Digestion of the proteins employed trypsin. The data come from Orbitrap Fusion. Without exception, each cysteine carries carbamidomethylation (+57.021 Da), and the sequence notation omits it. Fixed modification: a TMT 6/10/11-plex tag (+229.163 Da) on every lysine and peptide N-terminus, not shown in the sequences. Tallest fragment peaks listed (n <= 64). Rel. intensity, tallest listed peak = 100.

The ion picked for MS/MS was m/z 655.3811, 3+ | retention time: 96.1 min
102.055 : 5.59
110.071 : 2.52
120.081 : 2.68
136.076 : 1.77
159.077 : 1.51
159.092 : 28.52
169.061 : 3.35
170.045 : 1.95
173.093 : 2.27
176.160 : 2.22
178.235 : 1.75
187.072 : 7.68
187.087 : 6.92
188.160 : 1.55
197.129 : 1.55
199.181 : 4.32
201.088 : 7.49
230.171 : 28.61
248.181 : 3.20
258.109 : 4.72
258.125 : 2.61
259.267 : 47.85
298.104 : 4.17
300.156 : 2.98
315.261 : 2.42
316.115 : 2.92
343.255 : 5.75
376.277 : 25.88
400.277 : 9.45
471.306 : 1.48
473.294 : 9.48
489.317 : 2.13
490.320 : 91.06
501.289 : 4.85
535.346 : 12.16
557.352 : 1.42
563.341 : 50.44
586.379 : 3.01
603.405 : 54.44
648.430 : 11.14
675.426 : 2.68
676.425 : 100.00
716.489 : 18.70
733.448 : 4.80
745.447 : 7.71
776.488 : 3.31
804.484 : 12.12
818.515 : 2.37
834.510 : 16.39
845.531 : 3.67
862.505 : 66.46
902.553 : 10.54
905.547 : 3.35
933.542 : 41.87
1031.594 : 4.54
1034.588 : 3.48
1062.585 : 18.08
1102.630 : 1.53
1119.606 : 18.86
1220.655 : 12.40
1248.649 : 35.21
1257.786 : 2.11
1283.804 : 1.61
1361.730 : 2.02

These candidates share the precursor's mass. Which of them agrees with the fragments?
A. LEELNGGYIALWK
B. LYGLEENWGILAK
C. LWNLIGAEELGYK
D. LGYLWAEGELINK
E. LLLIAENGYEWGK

Final answer: D, LGYLWAEGELINK. Matched fragment ions of the b and y series: 3 for A, 4 for B, 2 for C, 18 for D and 2 for E.

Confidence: 0.99
Peaks accounted for:
b(4)	676.425
y(2)	490.320
b(5)	862.505
y(3)	603.405
b(3)	563.341
b(6)	933.542
b(9)	1248.649
intact tag	230.171
Imm-W	159.092
y(1)	376.277
b(8)	1119.606
y(4)	716.489
b(7)	1062.585
a(5)	834.510
a(9)	1220.655
a(3)	535.346
a(4)	648.430
y(6)	902.553
y(2)-NH3	473.294
b(2)	400.277
int EG	187.072
int AE	201.088
b(1)	343.255
Imm-E	102.055
int AEG	258.109
y(7)	1031.594
int EGE-H2O	298.104
y(5)	845.531
a(7)	1034.588
a(6)	905.547
int EG-H2O	169.061
y(3)-NH3	586.379
int GEL	300.156
int EGE	316.115
int WA	258.125
a(1)	315.261
int AE-CO	173.093
b(10)	1361.730
Imm-Y	136.076
y(8)	1102.630
int EG-CO	159.077